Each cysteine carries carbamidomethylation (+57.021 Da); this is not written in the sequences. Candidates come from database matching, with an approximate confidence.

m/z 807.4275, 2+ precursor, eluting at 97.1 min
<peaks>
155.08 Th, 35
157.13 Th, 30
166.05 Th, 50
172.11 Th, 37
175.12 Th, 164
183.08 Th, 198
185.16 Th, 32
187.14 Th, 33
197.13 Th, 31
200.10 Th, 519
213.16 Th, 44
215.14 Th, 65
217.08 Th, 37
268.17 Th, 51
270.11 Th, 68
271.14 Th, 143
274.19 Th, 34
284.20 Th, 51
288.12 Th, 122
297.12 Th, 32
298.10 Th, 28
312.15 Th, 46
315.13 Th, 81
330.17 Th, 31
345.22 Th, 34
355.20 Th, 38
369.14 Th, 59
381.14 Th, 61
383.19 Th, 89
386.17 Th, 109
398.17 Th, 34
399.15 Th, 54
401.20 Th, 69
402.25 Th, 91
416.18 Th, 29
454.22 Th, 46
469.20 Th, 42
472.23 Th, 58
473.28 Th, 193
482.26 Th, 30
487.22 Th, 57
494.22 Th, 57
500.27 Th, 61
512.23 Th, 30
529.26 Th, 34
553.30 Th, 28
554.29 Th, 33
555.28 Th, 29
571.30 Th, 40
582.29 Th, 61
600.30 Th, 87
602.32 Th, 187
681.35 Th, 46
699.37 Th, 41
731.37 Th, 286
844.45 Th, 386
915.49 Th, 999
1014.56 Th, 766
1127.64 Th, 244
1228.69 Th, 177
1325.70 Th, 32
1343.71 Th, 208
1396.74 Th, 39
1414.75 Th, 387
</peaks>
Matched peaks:
| m/z | ion |
|---|---|
| 175.12 | y1 +R |
| 274.19 | y2 +V |
| 345.22 | y3 +A |
| 402.25 | y4 +G |
| 473.28 | y5 +A |
| 602.32 | y6 +E |
| 731.37 | y7 +E |
| 844.45 | y8 +L |
| 915.49 | y9 +A |
| 1014.56 | y10 +V |
| 1127.64 | y11 +L |
| 1228.69 | y12 +T |
| 1343.71 | y13 +D |
| 1414.75 | y14 +A |
| 200.10 | b2 +AQ |
| 271.14 | b3 +A |
| 386.17 | b4 +D |
| 487.22 | b5 +T |
| 600.30 | b6 +L |
| 699.37 | b7 +V |
| 1325.70 | y13-H2O |
| 1396.74 | y14-H2O |
| 183.08 | b2-NH3 |
| 369.14 | b4-NH3 |
| 469.20 | b5-H2O |
| 582.29 | b6-H2O |
| 681.35 | b7-H2O |
| 172.11 | a2 |
| 185.16 | internal LV-CO |
| 187.14 | internal TL-CO |
| 197.13 | internal TL-H2O |
| 213.16 | internal LV |
| 215.14 | internal TL |
| 217.08 | internal DT |
| 270.11 | internal ADT-H2O |
| 284.20 | internal LVA |
| 288.12 | internal ADT |
| 312.15 | internal DTL-H2O |
| 315.13 | internal QAD |
| 330.17 | internal DTL |
| 401.20 | internal ADTL |
| 416.18 | internal QADT |
Candidate: AQADTLVALEEAGAVR
Estimated probability: 0.99
Mods: none | Molecular formula: C68H116N20O25 | Monoisotopic mass: 1612.8420 Da | Error: -1.0 ppm | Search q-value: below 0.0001 | Protein: Renal dipeptidase family protein (SPO1311, Q5LTV1)

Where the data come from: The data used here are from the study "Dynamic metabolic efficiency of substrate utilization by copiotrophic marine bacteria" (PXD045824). Species in the dataset: Alteromonas macleodii and Ruegeria pomeroyi DSS-3. Sample conditions: strain: DSS-3; material: cells; medium: acetate. Digestion was done with trypsin. Acquisition was done on Orbitrap Fusion.